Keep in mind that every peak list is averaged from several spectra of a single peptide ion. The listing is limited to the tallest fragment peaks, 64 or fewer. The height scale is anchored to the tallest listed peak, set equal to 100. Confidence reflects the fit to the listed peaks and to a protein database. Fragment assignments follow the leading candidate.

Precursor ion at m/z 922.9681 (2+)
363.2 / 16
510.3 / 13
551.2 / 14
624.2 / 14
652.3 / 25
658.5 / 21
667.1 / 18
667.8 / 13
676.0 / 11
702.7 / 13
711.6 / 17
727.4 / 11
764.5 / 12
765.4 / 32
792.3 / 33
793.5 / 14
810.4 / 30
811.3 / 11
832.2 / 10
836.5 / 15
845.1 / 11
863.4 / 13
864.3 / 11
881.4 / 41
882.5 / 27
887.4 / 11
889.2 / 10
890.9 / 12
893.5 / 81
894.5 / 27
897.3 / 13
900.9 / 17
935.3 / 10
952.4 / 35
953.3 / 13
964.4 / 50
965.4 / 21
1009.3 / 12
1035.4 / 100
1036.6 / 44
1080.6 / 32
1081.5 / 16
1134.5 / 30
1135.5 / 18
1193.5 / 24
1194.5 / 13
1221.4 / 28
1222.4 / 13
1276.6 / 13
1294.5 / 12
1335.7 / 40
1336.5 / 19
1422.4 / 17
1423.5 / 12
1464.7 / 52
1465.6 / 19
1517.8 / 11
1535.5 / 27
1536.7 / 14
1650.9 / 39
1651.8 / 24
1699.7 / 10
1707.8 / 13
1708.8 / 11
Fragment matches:
b3-H2O 363.2
b4 510.3
y5 551.2
b5 624.2
y6 652.3
y7 765.4
b7-H2O 792.3
b7 810.4
b7 isotope 811.3
y8 836.5
b8-H2O 863.4
b8 881.4
b8 isotope 882.5
y9 893.5
y9 isotope 894.5
b9-NH3 935.3
b9 952.4
b9 isotope 953.3
y10 964.4
y10 isotope 965.4
b10 1009.3
y11 1035.4
y11 isotope 1036.6
b11 1080.6
b11 isotope 1081.5
y12 1134.5
y12 isotope 1135.5
b12 1193.5
b12 isotope 1194.5
y13 1221.4
y13 isotope 1222.4
b13-H2O 1276.6
b13 1294.5
y14 1335.7
y14 isotope 1336.5
y15 1464.7
y15 isotope 1465.6
b16-H2O 1517.8
y16 1650.9
y16 isotope 1651.8
y17 1707.8
y17 isotope 1708.8
Candidate: HGWENSVAAGALTGALYK, probability 99%
Theoretical neutral mass: 1843.9217 Da | Matched intensity: 78% | Cleavages seen: 13 of 17 | Source protein: Mitochondrial import inner membrane translocase subunit tim23 (tim23, Q9USM7) | Protein positions: 159-176 | Order not fixed by the main ion series: G14-K18

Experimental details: The sample material stems from Schizosaccharomyces pombe. The method of fragmentation was CID. Fragment masses are of low resolution, good to about 0.5 m/z.